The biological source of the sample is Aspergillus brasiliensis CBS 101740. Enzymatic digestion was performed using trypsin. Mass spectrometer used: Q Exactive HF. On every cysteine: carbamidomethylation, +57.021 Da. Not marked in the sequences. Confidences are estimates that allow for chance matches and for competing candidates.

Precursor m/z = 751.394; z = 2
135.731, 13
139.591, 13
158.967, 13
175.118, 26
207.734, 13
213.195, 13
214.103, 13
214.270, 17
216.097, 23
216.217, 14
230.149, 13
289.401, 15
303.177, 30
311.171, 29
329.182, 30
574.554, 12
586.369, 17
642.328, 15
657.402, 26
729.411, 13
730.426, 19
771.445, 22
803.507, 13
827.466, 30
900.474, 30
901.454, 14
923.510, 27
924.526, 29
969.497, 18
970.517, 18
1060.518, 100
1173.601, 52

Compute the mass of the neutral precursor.
1500.773 Da, the result of (m/z minus 1.00728) times 2.

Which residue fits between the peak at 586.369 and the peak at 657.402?
That is a gap of 71.033, so it matches alanine (A) (residue mass 71.037).

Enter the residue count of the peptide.
Its length is 13 residues.

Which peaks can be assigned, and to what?
175.118 y1 +R
303.177 y2 +Q
586.369 y5 +GLI
657.402 y6 +A
771.445 y7 +N
1060.518 y9 +CE
1173.601 y10 +L
329.182 b3 +ISQ
642.328 y11-H2O²⁺
311.171 b3-H2O
216.097 internal SQ

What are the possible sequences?
ISQLCENAGLIQR
Estimated confidence: very high, 99%
Runners-up: n/a

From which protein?
Clathrin heavy chain (ASPBRDRAFT_75887, A0A1L9UI58), residues 617 to 629.